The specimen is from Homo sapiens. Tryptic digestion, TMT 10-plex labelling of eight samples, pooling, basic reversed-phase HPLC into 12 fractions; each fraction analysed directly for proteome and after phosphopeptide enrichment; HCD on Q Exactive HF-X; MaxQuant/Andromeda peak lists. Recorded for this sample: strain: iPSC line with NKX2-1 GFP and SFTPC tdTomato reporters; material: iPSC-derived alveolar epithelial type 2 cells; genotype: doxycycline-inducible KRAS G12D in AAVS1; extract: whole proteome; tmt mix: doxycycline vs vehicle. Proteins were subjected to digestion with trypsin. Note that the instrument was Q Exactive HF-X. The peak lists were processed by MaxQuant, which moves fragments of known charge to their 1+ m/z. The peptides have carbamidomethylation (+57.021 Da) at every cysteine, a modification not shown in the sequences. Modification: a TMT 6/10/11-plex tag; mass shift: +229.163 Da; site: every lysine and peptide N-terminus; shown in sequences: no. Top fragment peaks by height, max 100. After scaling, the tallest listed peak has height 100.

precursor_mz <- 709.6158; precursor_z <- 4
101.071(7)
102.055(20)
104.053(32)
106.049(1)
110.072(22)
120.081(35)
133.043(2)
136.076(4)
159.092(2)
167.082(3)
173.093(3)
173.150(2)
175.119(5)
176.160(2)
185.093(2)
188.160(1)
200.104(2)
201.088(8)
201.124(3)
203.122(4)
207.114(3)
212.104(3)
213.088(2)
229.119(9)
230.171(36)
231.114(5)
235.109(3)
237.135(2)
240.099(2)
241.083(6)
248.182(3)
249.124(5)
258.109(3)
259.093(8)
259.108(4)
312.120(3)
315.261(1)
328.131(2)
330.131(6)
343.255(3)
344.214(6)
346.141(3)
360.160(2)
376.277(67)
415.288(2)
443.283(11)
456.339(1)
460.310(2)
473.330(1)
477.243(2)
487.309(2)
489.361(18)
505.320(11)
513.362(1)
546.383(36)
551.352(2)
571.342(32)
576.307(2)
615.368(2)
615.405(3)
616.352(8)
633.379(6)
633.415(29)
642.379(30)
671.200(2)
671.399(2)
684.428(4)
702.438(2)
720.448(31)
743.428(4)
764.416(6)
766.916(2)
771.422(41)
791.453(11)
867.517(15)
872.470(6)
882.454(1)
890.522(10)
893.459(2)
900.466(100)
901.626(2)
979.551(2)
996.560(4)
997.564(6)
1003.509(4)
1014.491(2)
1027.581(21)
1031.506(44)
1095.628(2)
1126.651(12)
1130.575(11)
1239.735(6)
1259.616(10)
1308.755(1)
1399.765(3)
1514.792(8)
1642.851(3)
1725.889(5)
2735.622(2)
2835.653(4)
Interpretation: LLGYDVHVLCDQTAQEMQEK (99%)
Mods: only the fixed ones
Elemental formula: C117[13C]8H201N29[15N]2O39S2
Theoretical neutral mass: 2834.4348 Da
Precursor mass error: -0.3 ppm
Bond coverage: 16 of 19
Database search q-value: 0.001
Observed mass: 2834.434 Da
Stretches of unproven order: Y4-D5, T13-Q15
Peaks accounted for: [(376.277, "y1"), (505.320, "y2"), (633.379, "y3"), (764.416, "y4"), (893.459, "y5"), (343.255, "b1"), (456.339, "b2"), (513.362, "b3"), (791.453, "b5"), (890.522, "b6"), (1027.581, "b7"), (1126.651, "b8"), (1239.735, "b9"), (1399.765, "b10"), (1514.792, "b11"), (1642.851, "b12"), (487.309, "y2-H2O"), (615.368, "y3-H2O"), (616.352, "y3-NH3"), (1003.509, "y6-H2O"), (1014.491, "y15-NH3²⁺"), (1725.889, "b13-H2O"), (315.261, "a1"), (101.071, "immonium Q"), (102.055, "immonium E"), (104.053, "immonium M"), (110.072, "immonium H"), (133.043, "immonium C(cam)"), (136.076, "immonium Y"), (230.171, "cleaved tag")]